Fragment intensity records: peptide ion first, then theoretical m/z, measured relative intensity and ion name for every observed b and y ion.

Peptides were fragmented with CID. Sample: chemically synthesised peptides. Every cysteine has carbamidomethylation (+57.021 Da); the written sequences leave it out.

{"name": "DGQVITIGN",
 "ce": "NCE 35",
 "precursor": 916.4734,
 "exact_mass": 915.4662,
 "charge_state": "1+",
 "mz": [400.183, 404.214, 513.267, 517.298, 614.314, 616.366, 727.398, 744.425, 784.420, 801.446],
 "I": [0.09, 0.06, 0.33, 0.09, 0.27, 0.06, 1.00, 0.03, 0.58, 0.09],
 "ion": ["b4", "y4", "b5", "y5", "b6", "y6", "b7", "y7", "b8", "y8"]}

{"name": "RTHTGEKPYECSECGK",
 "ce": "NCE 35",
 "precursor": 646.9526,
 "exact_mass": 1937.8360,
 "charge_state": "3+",
 "mz": [248.635, 258.156, 341.667, 364.165, 395.215, 405.714, 454.241, 493.208, 496.263, 516.692, 535.773, 553.284, 565.218, 580.240, 600.294, 629.266, 680.309, 682.327, 722.298, 723.825, 740.270, 772.821, 788.346, 810.422, 841.351, 868.362, 869.313, 891.875, 896.872, 1032.376, 1129.429],
 "I": [0.01, 0.02, 0.05, 0.16, 0.07, 0.21, 0.09, 0.02, 0.06, 0.04, 0.13, 0.11, 1.00, 0.10, 0.17, 0.18, 0.07, 0.50, 0.05, 0.05, 0.27, 0.05, 0.13, 0.74, 0.06, 0.07, 0.35, 0.07, 0.12, 0.16, 0.51],
 "ion": ["b4++", "b2", "b6++", "y3", "b3", "b7++", "b8++", "y4", "b4", "y8++", "b9++", "b5", "y9++", "y5", "b10++", "y10++", "b11++", "b6", "y12++", "b12++", "y6", "y13++", "b13++", "b7", "y14++", "b14++", "y7", "y15++", "b15++", "y8", "y9"]}

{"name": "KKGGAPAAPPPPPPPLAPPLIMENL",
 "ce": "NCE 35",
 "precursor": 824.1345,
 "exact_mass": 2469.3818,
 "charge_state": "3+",
 "mz": [375.187, 506.228, 535.311, 583.838, 619.312, 632.364, 681.404, 732.396, 737.432, 772.951, 778.457, 926.502, 983.088, 1048.608, 1113.129, 1170.151, 1171.651],
 "I": [0.04, 0.04, 0.02, 0.01, 0.02, 0.02, 0.09, 0.01, 0.02, 0.37, 0.02, 0.48, 1.00, 0.26, 0.29, 0.01, 0.06],
 "ion": ["y3", "y4", "b12++", "b13++", "y5", "b14++", "b8", "y6", "b16++", "b17++", "b9", "y8", "b21++", "b22++", "b23++", "b24++", "y24++"]}

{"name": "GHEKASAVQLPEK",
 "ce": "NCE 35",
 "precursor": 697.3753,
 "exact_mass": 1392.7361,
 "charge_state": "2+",
 "mz": [195.088, 276.155, 305.651, 324.130, 341.169, 373.208, 390.704, 452.225, 454.733, 471.766, 486.292, 511.275, 523.262, 535.814, 600.335, 610.294, 614.351, 624.323, 668.865, 681.331, 713.419, 780.400, 784.456, 871.488, 908.458, 942.525, 1021.543, 1070.620, 1199.663, 1247.638],
 "I": [0.04, 0.04, 0.04, 0.32, 0.04, 0.77, 0.04, 0.21, 0.09, 0.02, 0.23, 0.04, 0.38, 0.04, 0.15, 0.17, 0.23, 0.11, 0.17, 0.25, 0.25, 0.26, 0.23, 0.79, 0.17, 0.94, 1.00, 0.62, 0.51, 0.08],
 "ion": ["b2", "y2", "b6++", "b3", "b7++", "y3", "b8++", "b4", "b9++", "y9++", "y4", "b10++", "b5", "y10++", "y11++", "b6", "y5", "b12++", "y12++", "b7", "y6", "b8", "y7", "y8", "b9", "y9", "b10", "y10", "y11", "b12"]}

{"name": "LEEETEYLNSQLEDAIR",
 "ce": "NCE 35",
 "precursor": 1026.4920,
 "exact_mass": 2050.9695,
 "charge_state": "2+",
 "mz": [359.240, 372.177, 474.267, 501.219, 602.267, 603.310, 716.394, 731.309, 776.386, 840.907, 844.452, 894.373, 905.429, 931.484, 969.950, 1007.457, 1045.527, 1121.500, 1158.611, 1208.532, 1321.675, 1336.590, 1449.674, 1450.717, 1551.765, 1578.717, 1680.807, 1693.744, 1764.781, 1877.865],
 "I": [0.13, 0.02, 0.22, 0.06, 0.07, 0.29, 0.37, 0.20, 0.02, 0.02, 0.21, 0.28, 0.09, 0.61, 0.04, 0.38, 1.00, 0.13, 0.60, 0.10, 0.64, 0.11, 0.13, 0.25, 0.09, 0.09, 0.02, 0.05, 0.05, 0.12],
 "ion": ["y3", "b3", "y4", "b4", "b5", "y5", "y6", "b6", "y13++", "y14++", "y7", "b7", "y15++", "y8", "y16++", "b8", "y9", "b9", "y10", "b10", "y11", "b11", "b12", "y12", "y13", "b13", "y14", "b14", "b15", "b16"]}

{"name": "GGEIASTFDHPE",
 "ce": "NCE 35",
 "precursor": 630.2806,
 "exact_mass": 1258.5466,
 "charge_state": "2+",
 "mz": [244.093, 245.113, 357.177, 373.161, 382.172, 428.214, 452.196, 497.199, 508.228, 515.246, 556.754, 573.259, 601.770, 616.294, 644.267, 745.315, 763.362, 832.347, 878.389, 903.384, 1015.448, 1016.468, 1112.501],
 "I": [0.12, 0.07, 0.19, 0.04, 0.12, 0.38, 0.02, 0.29, 0.04, 0.12, 0.46, 0.12, 0.03, 0.11, 0.32, 0.39, 0.12, 1.00, 0.09, 0.78, 0.10, 0.17, 0.11],
 "ion": ["b3", "y2", "b4", "y6++", "y3", "b5", "y8++", "y4", "b10++", "b6", "b11++", "y10++", "y11++", "b7", "y5", "y6", "b8", "y7", "b9", "y8", "b10", "y9", "b11"]}

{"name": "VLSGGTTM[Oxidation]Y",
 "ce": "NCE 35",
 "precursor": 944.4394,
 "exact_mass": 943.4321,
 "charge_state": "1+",
 "mz": [329.117, 430.164, 515.282, 531.212, 588.233, 616.330, 645.255, 732.287, 763.365, 845.371],
 "I": [0.06, 0.12, 0.10, 0.05, 0.07, 0.14, 0.28, 1.00, 0.42, 0.08],
 "ion": ["y2", "y3", "b6", "y4", "y5", "b7", "y6", "y7", "b8", "y8"]}

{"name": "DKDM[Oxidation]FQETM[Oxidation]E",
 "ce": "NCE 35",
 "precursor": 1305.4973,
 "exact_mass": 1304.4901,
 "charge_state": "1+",
 "mz": [396.144, 506.192, 525.186, 653.245, 781.319, 800.313, 910.361, 947.349, 1011.409, 1062.375, 1158.444, 1190.470],
 "I": [0.02, 0.07, 0.03, 0.36, 0.41, 0.26, 1.00, 0.64, 0.70, 0.26, 0.71, 0.87],
 "ion": ["y3", "b4", "y4", "y5", "b6", "y6", "b7", "y7", "b8", "y8", "b9", "y9"]}